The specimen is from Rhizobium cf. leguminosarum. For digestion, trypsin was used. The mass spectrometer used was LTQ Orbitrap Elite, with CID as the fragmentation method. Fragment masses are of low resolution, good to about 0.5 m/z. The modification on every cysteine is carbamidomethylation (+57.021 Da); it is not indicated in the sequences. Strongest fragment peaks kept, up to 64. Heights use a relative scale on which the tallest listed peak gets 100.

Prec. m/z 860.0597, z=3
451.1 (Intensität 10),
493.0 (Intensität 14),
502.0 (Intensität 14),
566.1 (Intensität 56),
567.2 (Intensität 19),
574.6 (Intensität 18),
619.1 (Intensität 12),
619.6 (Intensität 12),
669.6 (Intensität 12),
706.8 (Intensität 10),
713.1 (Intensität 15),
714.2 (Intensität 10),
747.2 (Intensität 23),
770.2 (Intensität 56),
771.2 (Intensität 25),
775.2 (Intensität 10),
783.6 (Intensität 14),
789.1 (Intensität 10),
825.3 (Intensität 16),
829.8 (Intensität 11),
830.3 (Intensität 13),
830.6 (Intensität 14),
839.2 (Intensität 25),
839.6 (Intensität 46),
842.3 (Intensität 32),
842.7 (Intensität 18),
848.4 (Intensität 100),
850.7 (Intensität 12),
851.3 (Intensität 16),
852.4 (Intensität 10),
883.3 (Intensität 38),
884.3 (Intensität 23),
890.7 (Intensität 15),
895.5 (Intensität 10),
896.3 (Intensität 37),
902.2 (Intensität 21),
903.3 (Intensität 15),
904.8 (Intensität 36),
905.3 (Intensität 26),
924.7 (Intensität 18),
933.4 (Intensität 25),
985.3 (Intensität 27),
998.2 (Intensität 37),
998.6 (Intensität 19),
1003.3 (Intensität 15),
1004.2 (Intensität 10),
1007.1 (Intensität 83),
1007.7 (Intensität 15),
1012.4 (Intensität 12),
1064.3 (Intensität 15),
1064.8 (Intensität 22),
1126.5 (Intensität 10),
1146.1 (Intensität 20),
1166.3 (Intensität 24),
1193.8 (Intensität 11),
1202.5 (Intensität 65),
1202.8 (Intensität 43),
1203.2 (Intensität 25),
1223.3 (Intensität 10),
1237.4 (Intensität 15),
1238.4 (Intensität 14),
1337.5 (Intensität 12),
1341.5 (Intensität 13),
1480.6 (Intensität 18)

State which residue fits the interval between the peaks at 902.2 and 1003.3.
The gap comes to 101.1. The residue that fits is threonine (T), residue mass 101.0.

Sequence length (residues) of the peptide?
22 amino acid residues.

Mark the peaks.
451.1 y3, 566.1 y4, 713.1 y5, 770.2 y6, 883.3 y7, 1012.4 y8, 1126.5 y9, 1341.5 y11, 706.8 y12++, 895.5 y15++, 789.1 b7, 902.2 b8, 1003.3 b9, 502.0 b9++, 1166.3 b10, 1237.4 b11, 619.6 b11++, 669.6 b12++, 783.6 b14++, 848.4 b15++, 904.8 b16++, 933.4 b17++, 1007.1 b18++, 1064.8 b19++, 1146.1 b20++, 1202.5 b21++, 985.3 b9-H2O, 839.2 b15-H2O++ or y14++, 896.3 b16-H2O++ or b16-NH3++, 567.2 y4 iso1, 771.2 y6 iso1, 884.3 y7 iso1, 903.3 b8 iso1, 1004.2 b9 iso1, 1238.4 b11 iso1

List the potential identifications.
HAAYACDITYATNNELGFDYLR
Match confidence: 0.99
Close rivals: nothing close

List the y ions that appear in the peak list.
y3, y4, y5, y6, y7, y8, y9, y11, y12 and y15.

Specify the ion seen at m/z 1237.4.
mz=1237.4; ion=b11; description=the first 11 residues (HAAYACDITYA), charge 1+

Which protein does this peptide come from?
Protein translocase subunit SecA (secA, B5ZRT0, Rhizobium leguminosarum), residues 169 to 190; number of other genes with the same peptide: 1.

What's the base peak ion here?
m/z 848.4 is b15++: the first 15 residues (HAAYACDITYATNNE), charge 2+.